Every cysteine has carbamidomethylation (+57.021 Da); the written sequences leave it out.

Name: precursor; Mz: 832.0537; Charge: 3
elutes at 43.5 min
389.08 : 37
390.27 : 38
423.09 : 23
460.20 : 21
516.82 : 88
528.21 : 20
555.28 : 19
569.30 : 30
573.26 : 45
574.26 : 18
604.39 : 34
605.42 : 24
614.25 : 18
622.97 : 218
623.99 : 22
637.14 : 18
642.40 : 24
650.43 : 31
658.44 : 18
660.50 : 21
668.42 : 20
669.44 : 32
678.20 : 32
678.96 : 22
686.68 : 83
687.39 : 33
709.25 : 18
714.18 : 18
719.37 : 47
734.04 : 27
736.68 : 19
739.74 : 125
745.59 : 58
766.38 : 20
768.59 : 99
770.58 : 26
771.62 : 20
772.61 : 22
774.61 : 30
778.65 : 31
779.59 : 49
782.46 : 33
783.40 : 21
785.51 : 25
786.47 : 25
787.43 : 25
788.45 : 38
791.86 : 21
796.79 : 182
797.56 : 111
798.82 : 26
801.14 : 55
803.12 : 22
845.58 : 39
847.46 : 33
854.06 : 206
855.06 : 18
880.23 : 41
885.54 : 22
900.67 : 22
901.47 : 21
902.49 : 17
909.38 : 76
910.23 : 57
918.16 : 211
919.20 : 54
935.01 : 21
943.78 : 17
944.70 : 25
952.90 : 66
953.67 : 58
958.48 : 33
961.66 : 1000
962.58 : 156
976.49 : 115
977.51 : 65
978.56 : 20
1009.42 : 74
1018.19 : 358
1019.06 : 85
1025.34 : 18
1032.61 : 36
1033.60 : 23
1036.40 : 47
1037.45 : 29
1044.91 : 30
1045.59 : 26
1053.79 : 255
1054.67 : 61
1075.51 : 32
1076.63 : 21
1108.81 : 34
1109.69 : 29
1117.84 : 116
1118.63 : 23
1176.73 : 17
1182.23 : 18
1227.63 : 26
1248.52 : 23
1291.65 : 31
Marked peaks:
ion	m/z
b3	389.08
b4	460.20
y11^2	516.82
b5	573.26
b5 iso1	574.26
y13^2	622.97
y14^2 or y7	686.68
y15^2	768.59
y16^2	796.79
y17^2	854.06
y18^2	918.16
y19^2	961.66
y20^2	1018.19
y11	1032.61
y11 iso1	1033.60
y21^2	1053.79
y22^2	1117.84
Peptide call: MEQALSQNGYQPDTSSAGSGGRPR
Match confidence: confident, 99%
Modified residues: none
Molecular formula: C100H160N34O39S
Mass error: +3.6 ppm
Matched intensity: 50%
Residues whose order the peaks leave open: M1-E2, Y10-Q11, P12-D13, T14-R24

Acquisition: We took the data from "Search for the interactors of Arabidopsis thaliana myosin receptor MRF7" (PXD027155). Derived from Arabidopsis thaliana. Recorded for this sample: strain: Col-0; material: whole seedlings; genotype: overexpression of GFP-ΔMRF7 (lacking DUF593); treatment: GFP-Trap pull-down; time: 2 weeks; medium: half-strength MS agar; extract: GFP-Trap co-immunoprecipitate, in-gel trypsin digest. The protease used was trypsin. Acquisition: CID on LTQ Orbitrap Velos. Expect fragment mass errors of up to 0.5 m/z.